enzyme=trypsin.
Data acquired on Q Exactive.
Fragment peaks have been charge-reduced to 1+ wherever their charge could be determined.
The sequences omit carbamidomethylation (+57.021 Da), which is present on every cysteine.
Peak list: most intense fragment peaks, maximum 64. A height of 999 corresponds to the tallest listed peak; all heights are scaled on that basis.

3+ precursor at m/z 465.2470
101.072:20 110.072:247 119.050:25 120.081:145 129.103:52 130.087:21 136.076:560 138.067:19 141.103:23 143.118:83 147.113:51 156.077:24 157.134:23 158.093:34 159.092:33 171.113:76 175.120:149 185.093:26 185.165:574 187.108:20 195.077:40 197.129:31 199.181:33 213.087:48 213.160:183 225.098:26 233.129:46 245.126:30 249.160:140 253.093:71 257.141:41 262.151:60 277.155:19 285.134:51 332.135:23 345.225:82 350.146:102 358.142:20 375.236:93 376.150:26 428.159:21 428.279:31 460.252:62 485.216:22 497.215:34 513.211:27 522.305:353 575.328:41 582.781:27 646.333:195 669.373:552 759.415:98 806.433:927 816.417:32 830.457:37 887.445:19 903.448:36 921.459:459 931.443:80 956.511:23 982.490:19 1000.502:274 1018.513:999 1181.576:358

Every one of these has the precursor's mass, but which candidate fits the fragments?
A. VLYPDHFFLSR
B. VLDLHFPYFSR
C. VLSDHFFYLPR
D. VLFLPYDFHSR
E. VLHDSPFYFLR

(A)
Number of matched b and y ions: 10 for A, 5 for B, 3 for C, 4 for D and 4 for E.

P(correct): 0.99
Assigned peaks:
y8	1018.513
y6	806.433
a2	185.165
Imm-Y	136.076
y5	669.373
y7	921.459
y9	1181.576
y4	522.305
y8-18	1000.502
Imm-H	110.072
b2	213.160
y1	175.120
Imm-F	120.081
int LY-28	249.160
int PDH	350.146
y3	375.236
int DH	253.093
y2	262.151
int HF	285.134
int PD	213.087
int HF-28	257.141
y7-18	903.448
int PDHF	497.215
y1-17	158.093
y2-17	245.126
y9-17^2	582.781
int YPDH	513.211
int DH-28	225.098
int PD-28	185.093
int YPD	376.150
int LY	277.155